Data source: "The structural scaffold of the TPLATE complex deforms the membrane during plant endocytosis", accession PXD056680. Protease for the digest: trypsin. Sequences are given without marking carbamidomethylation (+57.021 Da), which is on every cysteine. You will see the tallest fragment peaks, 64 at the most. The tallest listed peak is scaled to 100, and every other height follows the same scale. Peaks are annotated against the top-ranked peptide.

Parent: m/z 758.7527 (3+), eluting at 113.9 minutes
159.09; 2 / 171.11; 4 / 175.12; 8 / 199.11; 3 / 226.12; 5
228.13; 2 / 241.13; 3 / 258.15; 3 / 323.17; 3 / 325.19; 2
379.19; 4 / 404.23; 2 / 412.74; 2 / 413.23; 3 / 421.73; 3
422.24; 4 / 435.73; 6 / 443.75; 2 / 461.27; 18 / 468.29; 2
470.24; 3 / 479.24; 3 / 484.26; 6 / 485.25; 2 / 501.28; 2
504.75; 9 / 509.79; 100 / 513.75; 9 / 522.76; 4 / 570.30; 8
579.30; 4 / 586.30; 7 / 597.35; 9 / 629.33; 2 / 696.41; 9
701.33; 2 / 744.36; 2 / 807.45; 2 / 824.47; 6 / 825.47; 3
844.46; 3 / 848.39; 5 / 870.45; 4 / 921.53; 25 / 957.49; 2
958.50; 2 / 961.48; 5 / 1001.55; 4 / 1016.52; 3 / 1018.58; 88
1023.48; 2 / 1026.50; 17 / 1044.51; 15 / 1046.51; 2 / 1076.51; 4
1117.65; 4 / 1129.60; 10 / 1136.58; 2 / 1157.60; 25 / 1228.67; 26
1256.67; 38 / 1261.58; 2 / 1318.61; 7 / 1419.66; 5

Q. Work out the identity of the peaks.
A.
175.12 y1 +R
413.23 y3 +TH
484.26 y4 +A
597.35 y5 +L
696.41 y6 +V
824.47 y7 +Q
412.74 y7++
921.53 y8 +P
461.27 y8++
1018.58 y9 +P
509.79 y9++
1117.65 y10 +V
258.15 b2 +TR
468.29 b4 +PL
379.19 b6++ +CE
870.45 b7 +L
435.73 b7++
957.49 b8 +S
479.24 b8++
1044.51 b9 +S
522.76 b9++
1157.60 b10 +L
579.30 b10++
1256.67 b11 +V
807.45 y7-NH3
404.23 y7-NH3++
1001.55 y9-NH3
501.28 y9-NH3++
241.13 b2-NH3
470.24 b8-H2O++
1026.50 b9-H2O
513.75 b9-H2O++
570.30 b10-H2O++
1016.52 a9
1129.60 a10
1228.67 a11
226.12 internal PQ
228.13 internal QV
323.17 internal PPQ
325.19 internal PQV
422.24 internal VPPQ
958.50 b8 M+1

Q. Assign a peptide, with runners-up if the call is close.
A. TRPLCELSSLVPPQVLATHR 99%

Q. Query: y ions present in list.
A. y1, y3, y4, y5, y6, y7, y8, y9 and y10.